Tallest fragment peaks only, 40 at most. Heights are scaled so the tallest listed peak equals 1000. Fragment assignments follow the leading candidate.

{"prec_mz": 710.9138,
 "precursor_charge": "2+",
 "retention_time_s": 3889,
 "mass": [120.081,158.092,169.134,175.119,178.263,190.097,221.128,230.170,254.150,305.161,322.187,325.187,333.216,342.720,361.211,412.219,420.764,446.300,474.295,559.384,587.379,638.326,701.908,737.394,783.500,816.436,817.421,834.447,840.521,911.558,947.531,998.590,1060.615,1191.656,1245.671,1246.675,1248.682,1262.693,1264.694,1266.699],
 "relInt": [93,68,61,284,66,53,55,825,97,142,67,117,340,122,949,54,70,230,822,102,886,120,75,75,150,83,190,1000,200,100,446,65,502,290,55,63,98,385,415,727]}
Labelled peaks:
- 175.12: y1
- 322.19: y2
- 638.33: y6
- 737.39: y7
- 834.45: y8
- 947.53: y9
- 1060.62: y10
- 361.21: b1
- 474.30: b2
- 587.38: b3
- 783.50: b5
- 840.52: b6
- 911.56: b7
- 998.59: b8
- 158.09: y1-NH3
- 305.16: y2-NH3
- 816.44: y8-H2O
- 817.42: y8-NH3
- 333.22: a1
- 446.30: a2
- 559.38: a3
- 701.91: precursor-H2O^2
- 254.15: internal PVG
- 325.19: internal PVGA
- 412.22: internal PVGAS
- 120.08: imm. F
- 230.17: cleaved tag
Sequence: [+229.1629]-MILPVGASTFR 0.99
Chemical formula: C62[13C]4H110N15[15N]O16S | Theoretical neutral mass: 1419.8111 Da | Precursor error: +1.4 ppm | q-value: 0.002 | Measured neutral mass: 1419.813 Da | Termini: one end was not made by the enzyme

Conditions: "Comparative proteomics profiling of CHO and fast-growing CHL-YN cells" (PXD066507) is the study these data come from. The sample was obtained from Cricetulus griseus. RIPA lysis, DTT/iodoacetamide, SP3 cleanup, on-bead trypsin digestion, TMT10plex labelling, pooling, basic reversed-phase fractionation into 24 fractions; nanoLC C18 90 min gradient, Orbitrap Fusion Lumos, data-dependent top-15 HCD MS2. Sample details: tmt channels: CHO-K1-IgG cells, CHL-YN-IgG cells, lung tissue (triplicates); fraction: 23. Digestion of the proteins employed trypsin. Recorded with HCD fragmentation (instrument: Orbitrap Fusion Lumos).